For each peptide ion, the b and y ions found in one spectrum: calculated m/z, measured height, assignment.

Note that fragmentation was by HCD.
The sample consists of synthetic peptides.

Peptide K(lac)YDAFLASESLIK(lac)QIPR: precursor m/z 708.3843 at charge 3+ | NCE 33
<pre>
175.119;0.97 <y1>
272.172;1.00 <y2>
357.219;0.11 <y5²⁺>
364.187;0.10 <b2>
385.256;0.23 <y3>
405.705;0.06 <b6²⁺>
413.761;0.04 <y6²⁺>
441.224;0.05 <b7²⁺>
479.214;0.18 <b3>
513.314;0.40 <y4>
550.251;0.13 <b4>
697.319;0.22 <b5>
713.430;0.85 <y5>
810.403;0.23 <b6>
826.515;0.69 <y6>
869.949;0.32 <b14²⁺>
881.440;0.14 <b7>
926.491;0.05 <b15²⁺>
939.599;0.18 <y7>
968.472;0.06 <b8>
1026.631;0.31 <y8>
1155.673;0.06 <y9>
1242.705;0.09 <y10>
</pre>

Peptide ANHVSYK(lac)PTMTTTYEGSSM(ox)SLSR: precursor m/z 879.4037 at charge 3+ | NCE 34
<pre>
175.119;1.00 <y1>
186.087;0.35 <b2>
323.146;0.09 <b3>
375.235;0.15 <y3>
422.215;0.62 <b4>
462.267;0.79 <y4>
840.388;0.49 <y8>
927.422;0.11 <b16²⁺>
</pre>

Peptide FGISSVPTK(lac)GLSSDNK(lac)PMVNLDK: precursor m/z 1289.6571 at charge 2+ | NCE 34
<pre>
147.113;0.08 <y1>
205.097;0.12 <b2>
262.140;0.19 <y2>
318.181;0.07 <b3>
375.224;0.11 <y3>
405.213;0.09 <b4>
489.267;0.38 <y4>
492.245;0.03 <b5>
588.335;0.15 <y5>
816.428;1.00 <y7>
895.454;0.03 <y15²⁺>
994.504;0.03 <y17²⁺>
1016.544;0.12 <y8>
1130.587;0.11 <y9>
1245.614;0.06 <y10>
1332.646;0.06 <y11>
1419.678;0.13 <y12>
1589.784;0.11 <y14>
1789.900;0.03 <y15>
1988.000;0.08 <y17>
</pre>

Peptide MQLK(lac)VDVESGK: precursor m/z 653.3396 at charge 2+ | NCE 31
<pre>
147.113;0.34 <y1>
204.134;0.14 <y2>
260.106;1.00 <b2>
291.166;0.36 <y3>
367.190;0.01 <y7²⁺>
373.190;0.22 <b3>
420.209;0.19 <y4>
443.739;0.01 <b7²⁺>
467.248;0.07 <y8²⁺>
508.260;0.03 <b8²⁺>
519.277;0.19 <y5>
523.790;0.08 <y9²⁺>
573.307;0.06 <b4>
634.304;0.43 <y6>
672.375;0.01 <b5>
733.373;0.41 <y7>
787.402;0.10 <b6>
886.470;0.01 <b7>
933.489;0.44 <y8>
1046.573;0.67 <y9>
1102.545;0.01 <b9>
1174.631;0.03 <y10>
</pre>

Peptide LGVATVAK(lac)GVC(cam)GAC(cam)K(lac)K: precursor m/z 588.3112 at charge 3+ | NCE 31
<pre>
147.113;0.78 <y1>
171.113;0.68 <b2>
270.181;0.42 <b3>
341.218;0.13 <b4>
347.229;1.00 <y2>
406.747;0.05 <b8²⁺>
442.266;0.14 <b5>
541.334;0.03 <b6>
576.281;0.01 <y9²⁺>
612.372;0.10 <b7>
747.376;0.50 <y13²⁺>
796.910;0.13 <y14²⁺>
825.421;0.31 <y15²⁺>
869.509;0.18 <b9>
1128.608;0.06 <b11>
1151.555;0.01 <y9>
1222.592;0.02 <y10>
</pre>

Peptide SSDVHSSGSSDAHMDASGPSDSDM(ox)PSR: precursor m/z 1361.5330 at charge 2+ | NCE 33
<pre>
175.119;0.32 <y1>
359.204;0.30 <y3>
506.239;0.92 <y4>
526.226;1.00 <b5>
613.258;0.39 <b6>
1222.500;0.42 <y12>
1254.498;0.44 <b13>
1500.566;0.52 <b15>
1676.664;0.37 <y16>
</pre>

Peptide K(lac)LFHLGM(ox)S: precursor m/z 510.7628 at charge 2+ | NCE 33
<pre>
106.050;0.48 <y1>
253.085;0.54 <y2>
299.671;0.25 <b4²⁺>
310.107;0.32 <y3>
314.207;0.99 <b2>
356.213;0.22 <b5²⁺>
384.724;0.93 <b6²⁺>
423.191;0.40 <y4>
461.276;0.47 <b3>
560.250;0.50 <y5>
598.335;1.00 <b4>
707.318;0.64 <y6>
711.419;0.26 <b5>
768.440;0.65 <b6>
</pre>

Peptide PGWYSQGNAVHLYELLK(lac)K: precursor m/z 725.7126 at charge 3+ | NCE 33
<pre>
147.113;0.55 <y1>
155.081;0.52 <b2>
341.161;0.70 <b3>
347.229;1.00 <y2>
460.313;0.23 <y3>
504.224;0.13 <b4>
558.327;0.41 <y8²⁺>
573.397;0.21 <y4>
599.275;0.31 <b11²⁺>
655.817;0.20 <b12²⁺>
702.440;0.11 <y5>
728.912;0.13 <y12²⁺>
737.349;0.10 <b13²⁺>
792.941;0.15 <y13²⁺>
801.870;0.45 <b14²⁺>
836.457;0.59 <y14²⁺>
858.412;0.12 <b15²⁺>
865.503;0.59 <y6>
917.989;0.46 <y15²⁺>
961.416;0.19 <b9>
978.587;0.43 <y7>
1011.028;0.11 <y16²⁺>
1039.539;0.19 <y17²⁺>
1060.485;0.17 <b10>
1115.646;0.67 <y8>
1214.714;0.11 <y9>
1456.816;0.22 <y12>
</pre>

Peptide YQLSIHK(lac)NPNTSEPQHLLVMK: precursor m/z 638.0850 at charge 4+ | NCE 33
<pre>
147.113;0.57 <y1>
278.153;0.47 <y2>
292.129;0.99 <b2>
370.728;0.08 <y6²⁺>
377.222;0.18 <y3>
405.213;0.09 <b3>
423.219;0.02 <b10³⁺>
466.247;0.06 <y12³⁺>
483.284;0.72 <y8²⁺>
490.306;0.17 <y4>
498.598;0.09 <y13³⁺>
547.805;0.06 <y9²⁺>
591.321;0.07 <y10²⁺>
603.390;0.17 <y5>
634.325;0.04 <b10²⁺>
641.845;0.12 <y11²⁺>
649.004;0.13 <y16³⁺>
698.866;0.06 <y12²⁺>
715.709;0.05 <y18³⁺>
728.365;0.03 <b12²⁺>
740.449;0.31 <y6>
742.388;0.07 <b6>
747.393;0.31 <y13²⁺>
753.404;0.14 <y19³⁺>
804.414;0.07 <y14²⁺>
868.507;0.05 <y7>
904.472;0.09 <y15²⁺>
942.504;0.09 <b7>
965.560;1.00 <y8>
973.002;0.07 <y16²⁺>
1056.547;0.19 <b8>
1073.060;0.05 <y18²⁺>
1094.603;0.10 <y9>
1181.635;0.20 <y10>
1282.682;0.13 <y11>
1396.725;0.07 <y12>
1493.778;0.05 <y13>
</pre>

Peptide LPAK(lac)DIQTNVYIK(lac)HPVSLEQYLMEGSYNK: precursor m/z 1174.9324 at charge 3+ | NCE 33
<pre>
147.113;0.20 <y1>
211.144;0.75 <b2>
261.156;0.41 <y2>
282.181;0.26 <b3>
424.219;0.28 <y3>
482.297;0.34 <b4>
511.251;0.15 <y4>
568.273;0.44 <y5>
576.817;0.25 <b10²⁺>
597.324;0.96 <b5>
697.315;0.38 <y6>
710.408;0.29 <b6>
828.356;0.32 <y7>
838.467;0.26 <b7>
883.478;0.14 <b14²⁺>
941.440;0.31 <y8>
947.954;0.12 <y16²⁺>
1053.557;0.24 <b9>
1104.503;0.25 <y9>
1146.118;0.13 <b19²⁺>
1152.626;0.43 <b10>
1232.562;0.48 <y10>
1291.679;0.29 <b21²⁺>
1315.689;0.38 <b11>
1343.165;0.25 <y22²⁺>
1361.604;0.17 <y11>
1428.773;0.18 <b12>
1561.720;0.36 <y13>
1757.841;1.00 <y15>
1894.900;0.15 <y16>
</pre>

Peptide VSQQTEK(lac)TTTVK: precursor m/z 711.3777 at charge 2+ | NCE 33
<pre>
147.113;0.21 <y1>
187.108;0.11 <b2>
246.181;0.10 <y2>
315.166;0.05 <b3>
347.229;0.17 <y3>
443.225;0.06 <b4>
448.277;0.21 <y4>
549.324;0.42 <y5>
554.298;0.03 <y9²⁺>
618.328;0.04 <y10²⁺>
661.844;0.08 <y11²⁺>
749.440;0.39 <y6>
878.483;0.42 <y7>
979.531;1.00 <y8>
1107.589;0.56 <y9>
1235.648;0.05 <y10>
1322.680;0.08 <y11>
</pre>

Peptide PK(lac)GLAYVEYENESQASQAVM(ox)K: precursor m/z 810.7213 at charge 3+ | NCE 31
<pre>
147.113;1.00 <y1>
294.148;0.25 <y2>
298.176;0.16 <b2>
340.176;0.23 <y6²⁺>
351.695;0.01 <b6²⁺>
393.217;0.15 <y3>
401.229;0.08 <b7²⁺>
464.254;0.18 <y4>
465.750;0.05 <b8²⁺>
468.282;0.18 <b4>
539.319;0.39 <b5>
604.782;0.04 <y11²⁺>
668.825;0.01 <b11²⁺>
679.344;0.12 <y6>
702.382;0.37 <b6>
733.346;0.29 <b12²⁺>
750.381;0.26 <y7>
750.835;0.13 <y13²⁺>
864.891;0.05 <y15²⁺>
876.410;0.02 <b15²⁺>
878.440;0.08 <y8>
930.493;0.36 <b8>
965.472;0.22 <y9>
1038.483;0.09 <y18²⁺>
1208.558;0.10 <y11>
1222.599;0.18 <b10>
1337.600;0.02 <y12>
</pre>